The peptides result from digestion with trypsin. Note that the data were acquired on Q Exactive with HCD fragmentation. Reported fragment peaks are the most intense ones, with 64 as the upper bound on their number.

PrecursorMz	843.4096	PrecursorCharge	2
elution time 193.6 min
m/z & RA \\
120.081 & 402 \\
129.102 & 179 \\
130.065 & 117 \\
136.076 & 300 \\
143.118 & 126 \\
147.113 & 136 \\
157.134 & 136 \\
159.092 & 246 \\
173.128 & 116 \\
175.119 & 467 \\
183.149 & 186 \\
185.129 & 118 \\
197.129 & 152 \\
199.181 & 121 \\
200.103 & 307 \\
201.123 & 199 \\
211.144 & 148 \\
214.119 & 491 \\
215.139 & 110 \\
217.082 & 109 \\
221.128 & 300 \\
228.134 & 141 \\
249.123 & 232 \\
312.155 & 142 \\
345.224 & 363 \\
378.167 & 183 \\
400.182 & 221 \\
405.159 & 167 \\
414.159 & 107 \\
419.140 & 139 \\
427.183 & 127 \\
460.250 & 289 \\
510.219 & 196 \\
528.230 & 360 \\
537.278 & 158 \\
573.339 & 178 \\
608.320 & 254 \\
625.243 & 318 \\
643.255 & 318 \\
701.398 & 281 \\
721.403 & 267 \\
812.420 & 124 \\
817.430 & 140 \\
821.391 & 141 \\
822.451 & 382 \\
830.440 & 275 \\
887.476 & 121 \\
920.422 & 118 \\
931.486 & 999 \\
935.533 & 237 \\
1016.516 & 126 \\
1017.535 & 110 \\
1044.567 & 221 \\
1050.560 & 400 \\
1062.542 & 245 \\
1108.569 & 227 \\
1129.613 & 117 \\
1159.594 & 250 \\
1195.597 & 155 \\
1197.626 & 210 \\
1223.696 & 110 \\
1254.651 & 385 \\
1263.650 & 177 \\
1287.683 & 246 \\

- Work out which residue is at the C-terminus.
  Residue: arginine (R).

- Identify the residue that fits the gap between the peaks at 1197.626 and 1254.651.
  The distance between the peaks is 57.025, which fits the residue mass of glycine (G), 57.021.

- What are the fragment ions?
  175.119 [y1], 537.278 [y4], 608.320 [y5], 721.403 [y6], 822.451 [y7], 935.533 [y8], 1050.560 [y9], 1197.626 [y10], 1254.651 [y11], 414.159 [b5-H2O], 120.081 [imm(F)]

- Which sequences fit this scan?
  DGTGTGFDLTLANTFR (0.98)